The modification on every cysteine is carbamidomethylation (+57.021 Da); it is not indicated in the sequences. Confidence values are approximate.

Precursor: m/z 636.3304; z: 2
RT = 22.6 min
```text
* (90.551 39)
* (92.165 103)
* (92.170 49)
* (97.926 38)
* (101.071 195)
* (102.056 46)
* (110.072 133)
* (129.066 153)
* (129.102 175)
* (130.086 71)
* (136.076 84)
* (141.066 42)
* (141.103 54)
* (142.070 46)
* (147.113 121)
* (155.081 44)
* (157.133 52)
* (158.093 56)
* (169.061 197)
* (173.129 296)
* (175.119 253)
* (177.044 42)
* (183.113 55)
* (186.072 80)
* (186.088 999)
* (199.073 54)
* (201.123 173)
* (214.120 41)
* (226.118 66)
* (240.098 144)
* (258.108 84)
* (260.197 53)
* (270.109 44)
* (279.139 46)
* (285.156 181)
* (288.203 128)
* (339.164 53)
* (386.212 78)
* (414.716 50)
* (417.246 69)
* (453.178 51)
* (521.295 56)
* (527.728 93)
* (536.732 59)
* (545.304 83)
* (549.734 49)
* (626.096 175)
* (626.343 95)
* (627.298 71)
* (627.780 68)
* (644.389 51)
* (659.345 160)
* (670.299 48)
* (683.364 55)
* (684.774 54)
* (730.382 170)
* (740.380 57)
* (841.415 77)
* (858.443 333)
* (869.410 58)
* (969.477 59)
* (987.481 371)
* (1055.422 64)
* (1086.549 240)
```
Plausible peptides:
* GQVEQANQELR [highly likely]
Theoretical neutral mass: 1270.6266 Da | Share of listed intensity explained: 53% | From protein: Laminin subunit beta-2 (Lamb2, Q61292) | Protein positions: 1504-1514 | Organism: Mus musculus | Observed mass: 1270.646 Da
Assigned peaks:
m/z 175.12: y1
m/z 288.20: y2
m/z 417.25: y3
m/z 545.30: y4
m/z 659.35: y5
m/z 730.38: y6
m/z 858.44: y7
m/z 987.48: y8
m/z 1086.55: y9
m/z 186.09: b2
m/z 285.16: b3
m/z 841.42: y7-NH3
m/z 969.48: y8-H2O
m/z 169.06: b2-NH3
m/z 158.09: a2
m/z 240.10: internal EQ-H2O
m/z 258.11: internal EQ
m/z 101.07: immonium Q
m/z 102.06: immonium E

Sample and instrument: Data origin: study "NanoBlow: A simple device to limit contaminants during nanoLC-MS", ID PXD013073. Source species: Mus musculus. Experimental condition: material: brain tryptic digest; dose: 100 ng peptide injected. The proteins were cleaved with trypsin. Instrument and fragmentation method: Q Exactive, HCD.